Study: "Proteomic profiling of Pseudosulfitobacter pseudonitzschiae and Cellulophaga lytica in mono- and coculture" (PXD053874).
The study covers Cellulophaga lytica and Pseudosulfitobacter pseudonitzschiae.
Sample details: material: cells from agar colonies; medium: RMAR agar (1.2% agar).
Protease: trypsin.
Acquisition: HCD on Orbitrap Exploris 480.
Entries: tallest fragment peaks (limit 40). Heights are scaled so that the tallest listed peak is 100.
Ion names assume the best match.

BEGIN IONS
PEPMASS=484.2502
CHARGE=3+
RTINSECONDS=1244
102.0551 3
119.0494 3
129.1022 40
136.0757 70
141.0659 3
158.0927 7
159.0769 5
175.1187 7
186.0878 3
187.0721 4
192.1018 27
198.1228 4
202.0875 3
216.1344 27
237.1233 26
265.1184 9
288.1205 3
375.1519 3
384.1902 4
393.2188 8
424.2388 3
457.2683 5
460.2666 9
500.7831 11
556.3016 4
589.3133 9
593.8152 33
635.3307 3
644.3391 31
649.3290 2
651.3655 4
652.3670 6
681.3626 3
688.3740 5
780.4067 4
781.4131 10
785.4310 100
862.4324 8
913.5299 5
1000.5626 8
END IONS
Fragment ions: 785.4310 y6+ | 136.0757 imm. Y | 593.8152 y10++ | 644.3391 y11++ | 216.1344 internal SK | 237.1233 a2+ | 500.7831 y8++ | 265.1184 b2+ | 460.2666 y3+ | 589.3133 y4+ | 862.4324 b8+ | 1000.5626 y8+ | 393.2188 y6++ | 158.0927 y1-NH3+ | 175.1187 y1+ | 688.3740 y5+ | 457.2683 y7++ | 159.0769 internal TG | 913.5299 y7+ | 198.1228 internal SK-H2O | 556.3016 y9-H2O++ | 187.0721 internal GE | 102.0551 imm. E | 635.3307 y11-H2O++ | 288.1205 internal TGE | 375.1519 internal TGES | 141.0659 internal TG-H2O
Proposed peptide: YTGESKPVEWVR
Posterior probability: 0.99
Other possibilities: none found
Modifications: none; Mass error: +2.4 ppm; Organism: Cellulophaga lytica; Precursor neutral mass: 1449.729 Da